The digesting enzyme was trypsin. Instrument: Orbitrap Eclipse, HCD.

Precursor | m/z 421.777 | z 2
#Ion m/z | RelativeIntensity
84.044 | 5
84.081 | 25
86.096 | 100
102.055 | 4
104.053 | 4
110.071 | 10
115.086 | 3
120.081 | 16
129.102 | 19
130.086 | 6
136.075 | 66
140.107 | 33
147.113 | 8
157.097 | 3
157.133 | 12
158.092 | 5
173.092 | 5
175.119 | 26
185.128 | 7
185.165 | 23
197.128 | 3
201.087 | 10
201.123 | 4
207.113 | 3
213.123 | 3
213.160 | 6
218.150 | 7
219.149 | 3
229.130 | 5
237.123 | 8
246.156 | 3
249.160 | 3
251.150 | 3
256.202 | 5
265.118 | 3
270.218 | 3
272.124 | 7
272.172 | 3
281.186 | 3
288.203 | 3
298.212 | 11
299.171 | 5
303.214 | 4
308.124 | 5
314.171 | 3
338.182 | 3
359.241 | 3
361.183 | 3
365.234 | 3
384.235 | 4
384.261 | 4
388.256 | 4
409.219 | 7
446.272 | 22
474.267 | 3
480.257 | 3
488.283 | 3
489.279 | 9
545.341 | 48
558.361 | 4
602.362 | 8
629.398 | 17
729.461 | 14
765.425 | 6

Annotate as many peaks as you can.
175.119 -> y(1) +R | 246.156 -> y(2) +A | 359.241 -> y(3) +L | 446.272 -> y(4) +S | 545.341 -> y(5) +V | 729.461 -> y(6) +K[Propionyl] | 365.234 -> y(6) 2+ | 298.212 -> b(2) +LK[Propionyl] | 158.092 -> y(1)-NH3 | 229.130 -> y(2)-NH3 | 281.186 -> b(2)-NH3 | 270.218 -> a(2) | 86.096 -> imm. L/I

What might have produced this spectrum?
{"LK[Propionyl]VSLAR": 0.90}

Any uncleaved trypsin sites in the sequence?
Missed sites: 0.

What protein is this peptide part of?
RNA-binding protein EWS (EWSR1, Q01844, Homo sapiens), residues 440 to 446.

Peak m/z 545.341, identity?
m/z 545.341 is labelled y(5), which refers to the last 5 residues (VSLAR), charge 1+.

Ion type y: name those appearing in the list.
y1, y2, y3, y4, y5 and y6.